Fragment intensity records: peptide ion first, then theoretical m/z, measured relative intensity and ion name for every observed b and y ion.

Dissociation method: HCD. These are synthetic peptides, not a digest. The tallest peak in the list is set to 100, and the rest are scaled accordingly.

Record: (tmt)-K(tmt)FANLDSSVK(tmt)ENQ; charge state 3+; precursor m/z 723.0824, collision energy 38
147.076; 9 y_1+,
261.119; 4 y_2+,
294.218; 15 b_1++,
367.752; 19 b_2++,
403.270; 26 b_3++,
460.292; 68 b_4++,
516.834; 16 b_5++,
574.347; 100 b_6++,
587.428; 16 b_1+,
617.863; 19 b_7++,
661.379; 20 b_8++,
710.914; 8 b_9++,
734.497; 4 b_2+,
747.420; 24 y_4+,
805.534; 3 b_3+,
846.488; 8 y_5+,
889.543; 4 b_10++,
919.577; 8 b_4+,
933.520; 14 y_6+,
954.064; 2 b_11++,
1011.085; 2 b_12++,
1020.552; 22 y_7+,
1032.661; 2 b_5+,
1135.579; 12 y_8+,
1147.688; 9 b_6+,
1234.720; 3 b_7+,
1248.663; 3 y_9+,
1321.752; 3 b_8+,
1362.706; 3 y_10+,
1420.820; 2 b_9+,
1433.743; 2 y_11+,
1580.812; 2 y_12+

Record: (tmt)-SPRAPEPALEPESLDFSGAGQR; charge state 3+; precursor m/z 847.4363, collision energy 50
175.119; 83 y_1+,
285.682; 49 b_3++,
303.178; 7 y_2+,
317.202; 100 b_1+,
321.200; 5 b_4++,
360.199; 13 y_3+,
369.727; 7 b_5++,
431.236; 7 y_4+,
434.248; 45 b_6++,
482.774; 48 b_7++,
488.258; 23 y_5+,
518.293; 37 b_8++,
570.356; 28 b_3+,
574.835; 16 b_9++,
575.290; 27 y_6+,
639.356; 23 b_10++,
641.393; 8 b_4+,
687.883; 4 b_11++,
722.358; 99 y_7+,
752.404; 2 b_12++,
837.385; 19 y_8+,
852.462; 6 b_14++,
867.489; 34 b_6+,
950.469; 7 y_9+,
964.541; 11 b_7+,
1035.578; 19 b_8+,
1037.501; 19 y_10+,
1166.544; 10 y_11+,
1263.596; 14 y_12+,
1277.705; 6 b_10+

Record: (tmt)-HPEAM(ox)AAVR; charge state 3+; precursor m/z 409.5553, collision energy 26
175.119; 9 y_1+,
184.118; 4 b_1++,
232.645; 2 b_2++,
274.187; 3 y_2+,
282.152; 4 y_5++,
297.166; 44 b_3++,
317.671; 3 y_6++,
332.684; 27 b_4++,
345.224; 12 y_3+,
367.229; 100 b_1+,
406.202; 14 b_5++,
416.262; 31 y_4+,
430.718; 52 y_8++,
441.721; 6 b_6++,
477.239; 2 b_7++,
563.297; 11 y_5+,
593.324; 8 b_3+,
634.334; 25 y_6+,
664.362; 6 b_4+,
763.377; 10 y_7+

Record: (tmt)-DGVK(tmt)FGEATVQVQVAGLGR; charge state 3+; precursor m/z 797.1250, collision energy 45
175.119; 67 y_1+,
232.140; 21 y_2+,
345.197; 68 b_1+,
402.219; 52 b_2+,
429.776; 31 b_4++,
473.283; 100 y_5+,
501.287; 53 b_3+,
503.310; 16 b_5++,
531.821; 22 b_6++,
572.352; 30 y_6+,
596.342; 98 b_7++,
631.861; 62 b_8++,
664.370; 3 y_13++,
682.385; 72 b_9++,
700.410; 40 y_7+,
731.919; 24 b_10++,
766.415; 1 y_15++,
795.948; 29 b_11++,
799.478; 32 y_8+,
845.482; 7 b_12++,
858.545; 9 b_4+,
909.512; 8 b_13++,
927.537; 28 y_9+,
945.044; 2 y_16++,
1026.605; 16 y_10+,
1062.635; 5 b_6+,
1079.617; 3 b_17++,
1127.653; 12 y_11+,
1191.677; 13 b_7+,
1198.690; 16 y_12+,
1262.714; 5 b_8+,
1327.733; 4 y_13+,
1363.762; 3 b_9+,
1384.754; 12 y_14+,
1462.831; 2 b_10+,
1531.823; 10 y_15+,
1889.081; 3 y_16+

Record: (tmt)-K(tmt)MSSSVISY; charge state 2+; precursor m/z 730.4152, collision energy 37
182.081; 8 y_1+,
269.113; 11 y_2+,
446.770; 18 b_4++,
490.286; 100 b_5++,
539.820; 62 b_6++,
587.428; 6 b_1+,
596.362; 23 b_7++,
639.878; 7 b_8++,
718.469; 2 b_2+,
805.501; 3 b_3+,
892.533; 7 b_4+,
979.565; 29 b_5+,
1078.633; 17 b_6+,
1191.717; 3 b_7+

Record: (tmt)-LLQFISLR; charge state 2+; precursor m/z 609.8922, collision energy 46
175.119; 81 y_1+,
288.203; 9 y_2+,
343.254; 57 b_1+,
375.235; 9 y_3+,
456.338; 55 b_2+,
488.319; 7 y_4+,
584.397; 100 b_3+,
635.388; 9 y_5+,
731.465; 41 b_4+,
763.446; 10 y_6+,
844.549; 8 b_5+,
876.530; 15 y_7+,
931.581; 3 b_6+

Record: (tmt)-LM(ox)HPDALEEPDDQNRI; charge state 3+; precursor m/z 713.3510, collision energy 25
288.203; 1 y_2+,
314.178; 3 b_3++,
402.246; 2 y_3+,
420.218; 27 b_5++,
429.209; 28 y_7++,
455.736; 39 b_6++,
490.290; 2 b_2+,
493.731; 2 y_8++,
512.278; 40 b_7++,
530.305; 10 y_4+,
576.800; 53 b_8++,
614.794; 2 y_10++,
627.349; 36 b_3+,
641.321; 100 b_9++,
645.331; 9 y_5+,
689.847; 2 b_10++,
747.361; 6 b_11++,
756.352; 32 y_13++,
760.358; 4 y_6+,
804.874; 7 b_12++,
857.411; 62 y_7+,
986.454; 19 y_8+,
1023.549; 2 b_7+,
1115.496; 17 y_9+,
1152.592; 3 b_8+,
1228.580; 5 y_10+,
1281.635; 4 b_9+,
1299.618; 4 y_11+

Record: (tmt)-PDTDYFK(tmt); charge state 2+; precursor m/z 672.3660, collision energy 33
376.276; 28 y_1+,
442.250; 100 b_2+,
523.344; 16 y_2+,
543.298; 7 b_3+,
658.325; 65 b_4+,
686.407; 68 y_3+,
801.434; 8 y_4+,
821.388; 10 b_5+,
902.482; 51 y_5+,
968.456; 7 b_6+,
1017.509; 6 y_6+

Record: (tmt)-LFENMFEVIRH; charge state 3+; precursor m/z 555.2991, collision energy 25
156.077; 21 y_1+,
213.135; 1 y_3++,
262.669; 9 y_4++,
312.178; 12 y_2+,
327.190; 8 y_5++,
343.254; 3 b_1+,
400.724; 29 y_6++,
425.262; 35 y_3+,
466.245; 10 y_7++,
490.323; 9 b_2+,
523.266; 3 y_8++,
524.330; 49 y_4+,
619.365; 20 b_3+,
653.373; 92 y_5+,
733.408; 100 b_4+,
754.910; 40 b_10++,
800.441; 56 y_6+,
864.449; 71 b_5+,
931.482; 4 y_7+,
1011.517; 7 b_6+,
1140.560; 7 b_7+,
1239.628; 1 b_8+

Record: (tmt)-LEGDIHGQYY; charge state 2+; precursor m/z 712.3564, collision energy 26
182.081; 2 y_1+,
343.254; 1 b_1+,
345.145; 11 y_2+,
447.748; 14 b_6++,
472.297; 2 b_2+,
473.203; 2 y_3+,
476.258; 19 b_7++,
530.225; 2 y_4+,
540.288; 100 b_8++,
621.819; 54 b_9++,
644.345; 50 b_4+,
667.283; 9 y_5+,
757.429; 34 b_5+,
780.367; 11 y_6+,
894.488; 31 b_6+,
951.510; 11 b_7+,
1079.568; 3 b_8+